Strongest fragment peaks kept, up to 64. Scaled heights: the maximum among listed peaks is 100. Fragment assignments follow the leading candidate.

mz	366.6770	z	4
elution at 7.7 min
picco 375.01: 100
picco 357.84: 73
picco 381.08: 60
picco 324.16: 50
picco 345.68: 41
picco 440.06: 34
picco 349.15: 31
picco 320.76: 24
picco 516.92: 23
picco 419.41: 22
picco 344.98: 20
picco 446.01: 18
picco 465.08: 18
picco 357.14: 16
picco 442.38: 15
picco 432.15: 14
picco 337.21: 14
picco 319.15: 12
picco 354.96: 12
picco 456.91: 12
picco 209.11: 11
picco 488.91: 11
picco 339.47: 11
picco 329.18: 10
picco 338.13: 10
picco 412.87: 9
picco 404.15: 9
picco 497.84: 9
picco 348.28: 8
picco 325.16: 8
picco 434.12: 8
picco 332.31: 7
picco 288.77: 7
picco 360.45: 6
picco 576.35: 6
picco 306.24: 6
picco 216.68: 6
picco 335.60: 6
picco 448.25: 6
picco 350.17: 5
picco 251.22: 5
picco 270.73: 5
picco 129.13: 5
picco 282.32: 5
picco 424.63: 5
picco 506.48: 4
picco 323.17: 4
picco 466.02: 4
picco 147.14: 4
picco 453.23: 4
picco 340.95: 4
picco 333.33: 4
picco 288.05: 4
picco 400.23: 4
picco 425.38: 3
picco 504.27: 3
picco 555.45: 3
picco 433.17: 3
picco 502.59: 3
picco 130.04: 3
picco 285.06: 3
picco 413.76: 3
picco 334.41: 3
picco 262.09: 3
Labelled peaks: y10^3+ (381.08); b3 (324.16); b12^3+ (440.06); y6^2+ (320.76); b9^2+ (516.92); y11^3+ (419.41); b9^3+ (344.98); y12^3+ (465.08); y8^2+ (442.38); y4 (432.15); y3 (319.15); b2 (209.11); b7^2+ (412.87); b6^2+ (348.28); y1 (147.14); b4 (453.23); y4 isotope (433.17); y2 (262.09)
Possible identities:
* AHDEKNEAHIGDK: almost certain, 99%
Explained intensity: 39% | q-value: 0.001 | Stretches of unproven order: A8-H9

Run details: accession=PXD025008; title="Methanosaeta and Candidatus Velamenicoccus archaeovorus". Protein digestion was performed with trypsin. Instrument used: LTQ Orbitrap Velos. Fragmentation used: CID. Expect fragment mass errors of up to 0.5 m/z.